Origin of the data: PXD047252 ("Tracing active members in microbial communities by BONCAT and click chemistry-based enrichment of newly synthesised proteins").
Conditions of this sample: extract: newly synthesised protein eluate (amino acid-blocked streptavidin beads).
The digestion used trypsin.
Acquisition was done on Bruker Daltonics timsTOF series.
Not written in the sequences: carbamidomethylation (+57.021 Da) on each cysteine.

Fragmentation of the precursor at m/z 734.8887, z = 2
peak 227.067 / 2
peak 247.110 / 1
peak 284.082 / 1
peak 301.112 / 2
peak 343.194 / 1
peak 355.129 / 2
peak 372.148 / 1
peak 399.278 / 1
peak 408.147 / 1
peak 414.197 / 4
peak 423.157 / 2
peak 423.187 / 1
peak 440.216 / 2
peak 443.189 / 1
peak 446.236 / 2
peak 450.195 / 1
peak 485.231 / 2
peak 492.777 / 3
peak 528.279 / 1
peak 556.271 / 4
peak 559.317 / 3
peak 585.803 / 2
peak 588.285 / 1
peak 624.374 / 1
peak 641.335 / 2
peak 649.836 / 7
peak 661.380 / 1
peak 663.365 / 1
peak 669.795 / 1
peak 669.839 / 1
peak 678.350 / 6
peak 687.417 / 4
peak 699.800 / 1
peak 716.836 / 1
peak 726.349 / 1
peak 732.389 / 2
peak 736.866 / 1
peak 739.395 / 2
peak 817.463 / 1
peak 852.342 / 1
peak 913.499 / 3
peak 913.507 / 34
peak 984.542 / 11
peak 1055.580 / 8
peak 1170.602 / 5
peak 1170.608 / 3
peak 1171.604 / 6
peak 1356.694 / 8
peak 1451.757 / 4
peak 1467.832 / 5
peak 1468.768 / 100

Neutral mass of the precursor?
1467.763 Da, where the mass equals 2 times (m/z − 1.00728).

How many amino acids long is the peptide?
Number of residues: 14.

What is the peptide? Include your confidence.
LGQDAAPEKLGVDR 99%

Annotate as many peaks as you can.
- 301.112: internal-GQD
- 372.148: internal-GQDA
- 414.197: b4
- 446.236: y4
- 485.231: b5
- 492.777: y9++
- 528.279: a6
- 556.271: b6
- 559.317: y5
- 585.803: y11++
- 624.374: internal-PEKLGV
- 649.836: y12++
- 669.839: y13-NH3++
- 678.350: y13++
- 687.417: y6
- 913.507: y8
- 984.542: y9
- 1055.580: y10
- 1170.608: y11
- 1468.768: precursor

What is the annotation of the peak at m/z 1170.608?
The peak at m/z 1170.608 is the ion y11, which here means the last 11 residues (DAAPEKLGVDR), charge 1+.

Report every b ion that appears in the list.
b4, b5 and b6.